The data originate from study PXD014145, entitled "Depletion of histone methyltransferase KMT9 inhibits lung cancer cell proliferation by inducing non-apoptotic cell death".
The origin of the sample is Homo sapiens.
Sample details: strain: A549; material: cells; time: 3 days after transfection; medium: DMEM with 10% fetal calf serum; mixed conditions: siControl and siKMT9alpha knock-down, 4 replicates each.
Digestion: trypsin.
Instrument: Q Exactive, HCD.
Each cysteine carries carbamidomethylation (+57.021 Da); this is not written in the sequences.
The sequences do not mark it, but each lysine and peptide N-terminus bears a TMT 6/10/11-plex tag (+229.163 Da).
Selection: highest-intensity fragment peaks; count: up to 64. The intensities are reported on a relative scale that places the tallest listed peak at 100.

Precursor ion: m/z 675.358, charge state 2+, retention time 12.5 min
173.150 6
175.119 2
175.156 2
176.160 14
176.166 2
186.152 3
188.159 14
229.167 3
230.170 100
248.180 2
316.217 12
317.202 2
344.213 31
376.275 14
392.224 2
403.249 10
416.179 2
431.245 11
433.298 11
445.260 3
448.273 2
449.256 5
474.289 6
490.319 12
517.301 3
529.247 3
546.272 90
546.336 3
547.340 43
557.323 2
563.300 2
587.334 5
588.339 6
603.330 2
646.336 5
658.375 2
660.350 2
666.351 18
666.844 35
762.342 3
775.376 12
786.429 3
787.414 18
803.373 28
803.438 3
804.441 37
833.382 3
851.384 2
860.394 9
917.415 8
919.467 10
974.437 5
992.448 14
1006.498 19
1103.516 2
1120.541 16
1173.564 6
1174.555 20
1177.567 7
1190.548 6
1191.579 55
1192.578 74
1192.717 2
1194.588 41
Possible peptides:
1. NSDQEGGGK | 99%
Modifications: only the fixed ones
Formula: C49[13C]8H94N14[15N]2O21
Matched intensity: 60%
Cleavages seen: 7 of 8
Protein match: Serine/arginine repetitive matrix protein 1 (SRRM1, Q8IYB3)
Protein positions: 801-809
Measured neutral mass: 1348.701 Da
Labelled peaks: intact tag at 230.170; a1 at 316.217; b1 at 344.213; y1 at 376.275; a2 at 403.249; b2 at 431.245; y2 at 433.298; y3 at 490.319; b3-NH3 at 529.247; b3 at 546.272; y4 at 547.340; y5-H2O at 658.375; prec-H2O++ at 666.351; prec-NH3++ at 666.844; a5 at 775.376; y6-H2O at 786.429; y6-NH3 at 787.414; b5 at 803.373; y6 at 804.441; b6 at 860.394; b7 at 917.415; y7 at 919.467; b8 at 974.437; y8 at 1006.498